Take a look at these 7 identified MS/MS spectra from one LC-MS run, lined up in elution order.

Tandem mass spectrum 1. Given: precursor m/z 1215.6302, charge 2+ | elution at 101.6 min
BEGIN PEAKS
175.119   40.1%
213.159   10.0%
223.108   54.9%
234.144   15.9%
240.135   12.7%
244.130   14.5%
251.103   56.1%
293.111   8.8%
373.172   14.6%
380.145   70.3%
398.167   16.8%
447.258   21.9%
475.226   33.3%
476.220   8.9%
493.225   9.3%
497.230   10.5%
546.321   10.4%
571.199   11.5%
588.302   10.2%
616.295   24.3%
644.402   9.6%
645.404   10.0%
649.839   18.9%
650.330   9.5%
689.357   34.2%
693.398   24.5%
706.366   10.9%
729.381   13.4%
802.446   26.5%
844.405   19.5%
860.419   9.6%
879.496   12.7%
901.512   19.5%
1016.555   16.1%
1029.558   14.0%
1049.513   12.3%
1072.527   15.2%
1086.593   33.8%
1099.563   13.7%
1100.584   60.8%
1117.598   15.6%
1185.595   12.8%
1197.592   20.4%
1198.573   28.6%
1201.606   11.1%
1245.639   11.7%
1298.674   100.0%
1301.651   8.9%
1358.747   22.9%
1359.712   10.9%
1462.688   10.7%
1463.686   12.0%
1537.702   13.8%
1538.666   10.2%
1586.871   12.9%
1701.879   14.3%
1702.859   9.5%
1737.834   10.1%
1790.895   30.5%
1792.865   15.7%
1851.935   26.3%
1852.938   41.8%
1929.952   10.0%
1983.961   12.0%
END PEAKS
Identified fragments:
234.144	y2
447.258	y4
546.321	y5
693.398	y6
879.496	y8
1016.555	y9
1117.598	y10
1245.639	y11
1358.747	y12
1586.871	y14
1701.879	y15
1029.558	y18++
244.130	b3
373.172	b4
616.295	b6
729.381	b7
844.405	b8
1072.527	b10
1185.595	b11
1737.834	b16
1049.513	b19++
1100.584	y10-NH3
860.419	b16-H2O++
588.302	a6
Best candidate: SGVEKDLDEVLQTHSVFVNVSK
Match probability: 0.99
Calculated mass: 2429.2438 Da
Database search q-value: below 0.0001
Species: Mus musculus
Observed mass: 2429.246 Da

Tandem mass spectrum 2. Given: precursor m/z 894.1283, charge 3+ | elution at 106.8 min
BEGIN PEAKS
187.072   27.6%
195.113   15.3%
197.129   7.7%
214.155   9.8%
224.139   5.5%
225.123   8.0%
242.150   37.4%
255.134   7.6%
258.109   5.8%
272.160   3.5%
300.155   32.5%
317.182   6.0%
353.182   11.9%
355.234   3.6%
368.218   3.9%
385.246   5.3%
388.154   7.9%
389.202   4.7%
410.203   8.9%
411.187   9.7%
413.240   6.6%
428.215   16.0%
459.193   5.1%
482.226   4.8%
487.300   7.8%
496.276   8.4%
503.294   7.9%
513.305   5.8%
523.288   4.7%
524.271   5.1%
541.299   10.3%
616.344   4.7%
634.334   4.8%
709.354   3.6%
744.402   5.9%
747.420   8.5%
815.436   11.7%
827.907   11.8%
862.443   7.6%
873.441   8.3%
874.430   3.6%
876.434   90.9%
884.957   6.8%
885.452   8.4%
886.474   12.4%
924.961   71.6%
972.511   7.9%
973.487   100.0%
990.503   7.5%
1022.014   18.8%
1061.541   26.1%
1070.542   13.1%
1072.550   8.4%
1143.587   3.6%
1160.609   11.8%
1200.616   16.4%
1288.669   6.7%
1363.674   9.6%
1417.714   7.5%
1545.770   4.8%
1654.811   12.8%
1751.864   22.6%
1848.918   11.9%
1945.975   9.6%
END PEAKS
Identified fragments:
487.300	y4
616.344	y5
744.402	y6
815.436	y7
886.474	y8
1072.550	y9
1143.587	y10
1200.616	y11
1363.674	y12
1654.811	y15
827.907	y15++
1751.864	y16
876.434	y16++
1848.918	y17
924.961	y17++
1945.975	y18
973.487	y18++
1022.014	y19++
1070.542	y20++
187.072	b2
300.155	b3
428.215	b4
541.299	b5
1061.541	y20-H2O++
410.203	b4-H2O
411.187	b4-NH3
523.288	b5-H2O
524.271	b5-NH3
272.160	a3
513.305	a5
195.113	int(PP)
214.155	int(LQ-CO)
242.150	int(LQ)
258.109	int(QE)
355.234	int(LQL)
Best candidate: GELQLPPPPPPGHYGAWAAQELQAR
Match probability: 0.99
Calculated mass: 2679.3558 Da
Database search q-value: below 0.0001
Species: Mus musculus
Observed mass: 2679.363 Da

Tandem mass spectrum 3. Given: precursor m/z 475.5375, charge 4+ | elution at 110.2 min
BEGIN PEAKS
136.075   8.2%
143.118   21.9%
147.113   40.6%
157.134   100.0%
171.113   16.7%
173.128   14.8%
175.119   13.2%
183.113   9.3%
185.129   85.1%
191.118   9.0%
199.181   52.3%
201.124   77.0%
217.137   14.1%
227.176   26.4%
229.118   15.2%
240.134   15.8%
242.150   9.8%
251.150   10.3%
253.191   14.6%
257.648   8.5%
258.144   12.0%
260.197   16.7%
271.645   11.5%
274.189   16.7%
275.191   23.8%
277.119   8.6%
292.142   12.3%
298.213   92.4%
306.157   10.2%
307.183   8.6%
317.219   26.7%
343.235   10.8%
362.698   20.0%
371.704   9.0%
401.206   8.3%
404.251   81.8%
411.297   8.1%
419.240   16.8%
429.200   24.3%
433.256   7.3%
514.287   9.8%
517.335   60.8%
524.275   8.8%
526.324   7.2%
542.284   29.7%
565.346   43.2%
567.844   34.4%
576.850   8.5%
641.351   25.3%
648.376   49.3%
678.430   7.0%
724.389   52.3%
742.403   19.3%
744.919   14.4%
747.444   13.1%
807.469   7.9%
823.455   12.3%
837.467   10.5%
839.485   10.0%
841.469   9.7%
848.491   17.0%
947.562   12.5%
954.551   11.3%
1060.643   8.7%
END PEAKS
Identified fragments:
147.113	y1
260.197	y2
317.219	y3
404.251	y4
517.335	y5
648.376	y6
747.444	y7
848.491	y8
947.562	y9
1060.643	y10
744.919	y14++
185.129	b2
298.213	b3
411.297	b4
839.485	b8
526.324	b10++
576.850	b11++
567.844	b11-H2O++
157.134	a2
143.118	int(GI-CO)
171.113	int(GI)
173.128	int(VT-CO)
183.113	int(VT-H2O)
199.181	int(LL-CO)
201.124	int(VT)
227.176	int(LL)
240.134	int(LSG-H2O)
251.150	int(HL)
258.144	int(LSG)
292.142	int(PGH)
429.200	int(PGHH)
542.284	int(PGHHL)
641.351	int(PGHHLV)
Best candidate: ALLLPGHHLVTVMLSGIK
Match probability: 0.99
Calculated mass: 1898.1176 Da
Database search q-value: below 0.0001
Species: Mus musculus
Observed mass: 1898.121 Da

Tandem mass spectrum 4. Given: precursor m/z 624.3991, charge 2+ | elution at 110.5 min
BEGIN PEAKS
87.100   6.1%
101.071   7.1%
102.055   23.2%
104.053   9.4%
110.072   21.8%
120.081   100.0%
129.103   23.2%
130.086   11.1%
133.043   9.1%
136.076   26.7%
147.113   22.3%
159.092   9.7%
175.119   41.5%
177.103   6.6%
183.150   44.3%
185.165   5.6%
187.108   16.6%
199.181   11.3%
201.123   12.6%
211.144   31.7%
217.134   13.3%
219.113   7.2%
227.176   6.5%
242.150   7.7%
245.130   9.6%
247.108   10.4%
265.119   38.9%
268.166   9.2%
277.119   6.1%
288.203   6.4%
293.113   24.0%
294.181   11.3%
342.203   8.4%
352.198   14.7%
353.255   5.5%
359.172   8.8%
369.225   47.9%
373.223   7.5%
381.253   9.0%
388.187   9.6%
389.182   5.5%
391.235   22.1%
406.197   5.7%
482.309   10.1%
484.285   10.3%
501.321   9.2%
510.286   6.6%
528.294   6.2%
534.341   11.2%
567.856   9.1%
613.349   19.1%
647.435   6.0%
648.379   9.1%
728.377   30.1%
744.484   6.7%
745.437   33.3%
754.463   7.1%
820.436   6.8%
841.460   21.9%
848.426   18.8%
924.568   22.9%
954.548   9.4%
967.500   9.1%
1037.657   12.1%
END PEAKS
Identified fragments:
147.113	y1
294.181	y2
391.235	y3
528.294	y4
754.463	y6
924.568	y8
1037.657	y9
567.856	y10++
211.144	b2
381.253	b4
129.103	y1-H2O
130.086	y1-NH3
373.223	y3-H2O
510.286	y4-H2O
369.225	y6-NH3++
183.150	a2
353.255	a4
268.166	int(PLG)
110.072	imm. H
120.081	imm. F
Best candidate: LPLGLLLHPFK
Match probability: 0.99
Calculated mass: 1246.7802 Da
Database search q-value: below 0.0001
Species: Mus musculus
Observed mass: 1246.784 Da
Looks chimeric with: EYLLDMIPPR [z=2] - y1 175.119, b2 293.113, b3 406.197, y4 482.309, y5 613.349, y6 728.377, y7 841.460, y8 954.548

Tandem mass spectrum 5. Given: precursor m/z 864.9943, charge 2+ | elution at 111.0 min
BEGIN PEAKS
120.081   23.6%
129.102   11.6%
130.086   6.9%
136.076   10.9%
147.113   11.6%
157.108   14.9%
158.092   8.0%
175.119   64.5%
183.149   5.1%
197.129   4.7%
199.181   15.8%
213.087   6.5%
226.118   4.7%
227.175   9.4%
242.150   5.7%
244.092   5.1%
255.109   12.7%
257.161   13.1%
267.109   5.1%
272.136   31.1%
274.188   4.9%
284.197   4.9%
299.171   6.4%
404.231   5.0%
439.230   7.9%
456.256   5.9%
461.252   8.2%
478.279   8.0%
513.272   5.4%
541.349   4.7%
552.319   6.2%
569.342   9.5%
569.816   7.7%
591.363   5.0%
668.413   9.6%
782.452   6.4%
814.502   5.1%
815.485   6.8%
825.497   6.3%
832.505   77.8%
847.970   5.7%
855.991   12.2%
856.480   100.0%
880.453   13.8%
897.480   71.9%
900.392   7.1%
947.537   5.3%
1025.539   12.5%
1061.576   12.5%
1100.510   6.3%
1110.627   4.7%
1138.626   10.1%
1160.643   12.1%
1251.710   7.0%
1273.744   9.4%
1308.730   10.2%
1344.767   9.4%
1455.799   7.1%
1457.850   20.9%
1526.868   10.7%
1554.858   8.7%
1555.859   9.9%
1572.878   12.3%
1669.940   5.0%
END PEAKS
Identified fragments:
175.119	y1
274.188	y2
478.279	y4
591.363	y5
832.505	y7
947.537	y8
1061.576	y9
1160.643	y10
1344.767	y12
1457.850	y13
1572.878	y14
272.136	b2
456.256	b4
569.342	b5
668.413	b6
782.452	b7
897.480	b8
1025.539	b9
513.272	b9++
1138.626	b10
569.816	b10++
1251.710	b11
1308.730	b12
1455.799	b13
1554.858	b14
157.108	y1-H2O
158.092	y1-NH3
257.161	y2-NH3
404.231	y3-NH3
461.252	y4-NH3
815.485	y7-NH3
1555.859	y14-NH3
255.109	b2-NH3
439.230	b4-NH3
552.319	b5-NH3
880.453	b8-NH3
541.349	a5
1110.627	a10
1526.868	a14
855.991	prec-H2O++
856.480	prec-NH3++
199.181	int(LL-CO)
227.175	int(LL)
242.150	int(QL)
244.092	int(DQ)
284.197	int(ALV)
120.081	imm. F
Best candidate: RDLALVNDQLLGFVR
Match probability: 0.99
Calculated mass: 1727.9683 Da
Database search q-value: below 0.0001
Species: Mus musculus
Observed mass: 1727.974 Da

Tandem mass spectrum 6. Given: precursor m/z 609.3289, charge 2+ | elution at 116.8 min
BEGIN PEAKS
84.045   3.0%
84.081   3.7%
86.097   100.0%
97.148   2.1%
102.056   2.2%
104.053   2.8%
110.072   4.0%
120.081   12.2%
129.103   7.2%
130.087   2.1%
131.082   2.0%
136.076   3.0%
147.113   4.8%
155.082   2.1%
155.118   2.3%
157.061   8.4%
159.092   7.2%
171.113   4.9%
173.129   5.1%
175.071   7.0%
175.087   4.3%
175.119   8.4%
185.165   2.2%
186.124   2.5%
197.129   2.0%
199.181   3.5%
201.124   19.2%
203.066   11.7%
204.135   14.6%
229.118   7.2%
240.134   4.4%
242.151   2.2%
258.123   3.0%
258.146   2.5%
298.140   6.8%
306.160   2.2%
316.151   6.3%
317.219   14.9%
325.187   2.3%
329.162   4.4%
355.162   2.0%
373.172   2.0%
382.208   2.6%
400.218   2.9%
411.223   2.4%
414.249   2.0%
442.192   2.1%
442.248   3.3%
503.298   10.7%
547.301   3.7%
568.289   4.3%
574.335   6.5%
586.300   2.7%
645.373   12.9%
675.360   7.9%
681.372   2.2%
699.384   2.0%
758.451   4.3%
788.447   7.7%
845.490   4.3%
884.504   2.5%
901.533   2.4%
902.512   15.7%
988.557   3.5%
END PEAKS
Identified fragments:
147.113	y1
204.135	y2
317.219	y3
503.298	y4
574.335	y5
645.373	y6
758.451	y7
845.490	y8
902.512	y9
203.066	b2
316.151	b3
373.172	b4
129.103	y1-H2O
130.087	y1-NH3
186.124	y2-H2O
884.504	y9-H2O
298.140	b3-H2O
355.162	b4-H2O
442.192	b5-H2O
175.071	a2
171.113	int(IG)
173.129	int(SI-CO)
201.124	int(SI)
240.134	int(IGS-H2O)
258.123	int(AW)
258.146	int(IGS)
329.162	int(AAW)
442.248	int(IAAW)
84.081	imm. K-NH3
86.097	imm. L/I
159.092	imm. W
Best candidate: SDIGSIAAWLGK
Match probability: 0.99
Calculated mass: 1216.6452 Da
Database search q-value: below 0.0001
Species: Mus musculus
Observed mass: 1216.643 Da
Looks chimeric with: DLSLLQIQMR [z=2] - y1 175.119, b2 229.118, y2 306.160, y4 547.301, y5 675.360, y6 788.447, y7 901.533, y8 988.557

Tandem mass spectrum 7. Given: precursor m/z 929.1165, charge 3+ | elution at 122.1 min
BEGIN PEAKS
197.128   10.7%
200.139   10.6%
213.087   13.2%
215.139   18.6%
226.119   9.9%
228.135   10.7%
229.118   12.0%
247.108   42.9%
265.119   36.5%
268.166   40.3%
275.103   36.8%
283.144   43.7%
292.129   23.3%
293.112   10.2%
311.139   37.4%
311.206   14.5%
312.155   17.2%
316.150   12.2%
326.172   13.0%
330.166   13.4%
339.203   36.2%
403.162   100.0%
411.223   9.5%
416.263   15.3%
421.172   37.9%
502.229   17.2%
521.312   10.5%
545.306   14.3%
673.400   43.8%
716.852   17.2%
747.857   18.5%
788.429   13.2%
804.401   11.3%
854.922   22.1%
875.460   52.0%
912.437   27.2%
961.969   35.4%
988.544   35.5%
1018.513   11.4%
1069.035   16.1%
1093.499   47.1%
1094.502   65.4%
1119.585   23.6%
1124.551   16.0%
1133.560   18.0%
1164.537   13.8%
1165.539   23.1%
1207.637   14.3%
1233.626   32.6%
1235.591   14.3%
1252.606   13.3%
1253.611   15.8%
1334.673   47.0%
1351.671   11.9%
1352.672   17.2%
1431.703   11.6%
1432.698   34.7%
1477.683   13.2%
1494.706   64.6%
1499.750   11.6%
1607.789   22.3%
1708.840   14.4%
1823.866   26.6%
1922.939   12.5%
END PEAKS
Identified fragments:
416.263	y3
545.306	y4
673.400	y5
788.429	y6
875.460	y7
988.544	y8
1119.585	y9
1233.626	y10
1334.673	y11
1494.706	y12
747.857	y12++
1607.789	y13
804.401	y13++
1708.840	y14
854.922	y14++
1823.866	y15
912.437	y15++
1922.939	y16
961.969	y16++
1018.513	y17++
1069.035	y18++
1133.560	y19++
293.112	b2
421.172	b3
1477.683	y12-NH3
1124.551	y19-H2O++
275.103	b2-H2O
403.162	b3-H2O
502.229	b4-H2O
265.119	a2
197.128	int(TI-H2O)
200.139	int(QV-CO)
215.139	int(TI)
228.135	int(QV)
229.118	int(VE)
292.129	int(YQ)
312.155	int(VET-H2O)
316.150	int(VDT)
330.166	int(VET)
Best candidate: EYQVETIVDTLC[Carbamidomethyl]TNMLSDKEQLR
Match probability: 0.99
Calculated mass: 2784.3310 Da
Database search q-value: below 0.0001
Species: Mus musculus
Observed mass: 2784.328 Da

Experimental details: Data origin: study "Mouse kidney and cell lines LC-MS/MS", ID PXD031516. Species sampled: Mus musculus. The digesting enzyme was trypsin. The method of fragmentation was HCD.